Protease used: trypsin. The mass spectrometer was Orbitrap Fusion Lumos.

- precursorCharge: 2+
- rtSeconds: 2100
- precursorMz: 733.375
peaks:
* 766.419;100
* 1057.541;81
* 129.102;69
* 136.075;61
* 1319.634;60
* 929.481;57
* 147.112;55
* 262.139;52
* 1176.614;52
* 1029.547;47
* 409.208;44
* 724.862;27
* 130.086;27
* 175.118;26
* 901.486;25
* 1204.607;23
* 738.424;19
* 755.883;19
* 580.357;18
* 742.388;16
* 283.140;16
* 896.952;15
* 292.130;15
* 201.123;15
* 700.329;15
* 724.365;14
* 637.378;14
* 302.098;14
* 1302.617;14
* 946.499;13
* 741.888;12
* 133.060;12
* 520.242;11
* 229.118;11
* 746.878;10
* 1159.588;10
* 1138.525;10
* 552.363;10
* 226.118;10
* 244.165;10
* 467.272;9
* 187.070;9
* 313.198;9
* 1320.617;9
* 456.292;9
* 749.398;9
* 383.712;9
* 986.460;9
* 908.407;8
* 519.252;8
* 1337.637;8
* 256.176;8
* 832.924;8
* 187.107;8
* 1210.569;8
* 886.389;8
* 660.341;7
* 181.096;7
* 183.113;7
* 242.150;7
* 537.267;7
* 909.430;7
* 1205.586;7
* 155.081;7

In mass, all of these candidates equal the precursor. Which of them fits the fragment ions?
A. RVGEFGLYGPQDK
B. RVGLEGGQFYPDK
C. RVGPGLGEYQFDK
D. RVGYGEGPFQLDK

C; RVGPGLGEYQFDK.

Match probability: 0.99
Explained peaks: 129.10 y1-H2O, 130.09 y1-NH3, 136.08 immonium Y, 147.11 y1, 155.08 int GP, 187.07 int GE, 256.18 b2, 262.14 y2, 292.13 int YQ, 313.20 b3, 383.71 b8 2+, 409.21 y3, 467.27 b5, 519.25 y4-H2O, 520.24 y4-NH3, 537.27 y4, 552.36 a6, 580.36 b6, 637.38 b7, 700.33 y5, 724.37 p-H2O 2+, 724.86 p-NH3 2+, 738.42 a8, 749.40 b8-NH3, 766.42 b8, 886.39 y7, 901.49 a9, 929.48 b9, 1029.55 a10, 1057.54 b10, 1176.61 a11, 1204.61 b11, 1210.57 y11, 1302.62 b12-NH3, 1319.63 b12